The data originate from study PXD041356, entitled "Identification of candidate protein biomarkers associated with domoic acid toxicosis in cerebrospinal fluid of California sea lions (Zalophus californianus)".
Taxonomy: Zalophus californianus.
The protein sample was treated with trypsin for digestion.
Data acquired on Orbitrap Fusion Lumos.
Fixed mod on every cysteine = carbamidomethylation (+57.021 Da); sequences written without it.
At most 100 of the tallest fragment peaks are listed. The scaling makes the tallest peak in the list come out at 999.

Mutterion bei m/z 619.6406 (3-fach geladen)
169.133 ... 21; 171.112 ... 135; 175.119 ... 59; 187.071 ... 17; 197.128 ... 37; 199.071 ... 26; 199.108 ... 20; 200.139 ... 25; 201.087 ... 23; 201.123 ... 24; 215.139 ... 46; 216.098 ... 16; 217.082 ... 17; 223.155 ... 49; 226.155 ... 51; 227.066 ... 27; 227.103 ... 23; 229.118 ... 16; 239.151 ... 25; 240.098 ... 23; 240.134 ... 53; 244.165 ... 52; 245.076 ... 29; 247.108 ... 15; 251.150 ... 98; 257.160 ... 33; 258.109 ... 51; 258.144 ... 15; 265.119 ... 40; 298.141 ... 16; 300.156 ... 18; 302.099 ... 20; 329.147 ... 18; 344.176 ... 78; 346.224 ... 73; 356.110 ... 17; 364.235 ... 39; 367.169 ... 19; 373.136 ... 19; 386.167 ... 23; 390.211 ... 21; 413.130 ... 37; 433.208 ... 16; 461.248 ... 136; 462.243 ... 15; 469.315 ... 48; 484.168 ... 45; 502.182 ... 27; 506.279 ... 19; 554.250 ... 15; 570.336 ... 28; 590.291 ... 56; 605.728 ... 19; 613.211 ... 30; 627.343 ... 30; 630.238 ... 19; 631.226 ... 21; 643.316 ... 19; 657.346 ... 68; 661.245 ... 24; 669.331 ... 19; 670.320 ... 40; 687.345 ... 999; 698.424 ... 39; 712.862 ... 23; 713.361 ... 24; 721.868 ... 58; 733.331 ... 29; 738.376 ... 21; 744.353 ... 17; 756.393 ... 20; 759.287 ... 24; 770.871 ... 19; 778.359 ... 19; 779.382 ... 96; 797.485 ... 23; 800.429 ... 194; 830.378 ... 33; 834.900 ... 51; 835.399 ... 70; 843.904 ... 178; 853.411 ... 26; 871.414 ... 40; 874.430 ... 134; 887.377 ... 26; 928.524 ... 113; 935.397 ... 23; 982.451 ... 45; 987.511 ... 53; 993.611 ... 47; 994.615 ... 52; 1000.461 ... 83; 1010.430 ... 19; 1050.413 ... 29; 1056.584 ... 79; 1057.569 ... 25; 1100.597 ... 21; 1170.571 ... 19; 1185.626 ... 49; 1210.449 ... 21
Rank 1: AVEDEGAEQKIPEATNR
Certainty: 99%
Modifications: none
Chemical formula: C76H125N23O31
Calculated monoisotopic mass: 1855.8912 Da
Error: +4.7 ppm
Intensity explained: 60%
Species: Zalophus californianus
Residues whose order the peaks leave open: A1-V2, G6-A7, T15-N16
Explained peaks:
687.345,y6
800.429,y7
843.904,y15^2+
461.248,y4
171.112,b2
928.524,y8
779.382,y14^2+
1056.584,y9
344.176,y6^2+
835.399,y15-H2O^2+ 13C
657.346,y12^2+
175.119,y1
721.868,y13^2+
590.291,y5
258.109,internal EQ
834.900,y15-H2O^2+
1185.626,y10
670.320,y6-NH3
257.160,internal QK
245.076,internal ED
227.066,internal ED-H2O
713.361,y13-NH3^2+
201.123,internal VE-CO
386.167,internal GAEQ
201.087,internal AE
712.862,y13-H2O^2+
240.098,internal EQ-H2O
227.103,internal PE
390.211,y3
199.108,internal PE-CO
302.099,internal DEG
1170.571,b11
669.331,y6-H2O
770.871,y14-NH3^2+
373.136,internal DEGA
329.147,internal AEQ
300.156,b3
187.071,internal EG
217.082,internal ED-CO
229.118,internal VE
298.141,internal PEA
216.098,internal TN
Likely also present: HLIPAANTGESK (2+), giving b2 251.150, b3 364.235, y9 874.430, y10 987.511, y11 1100.597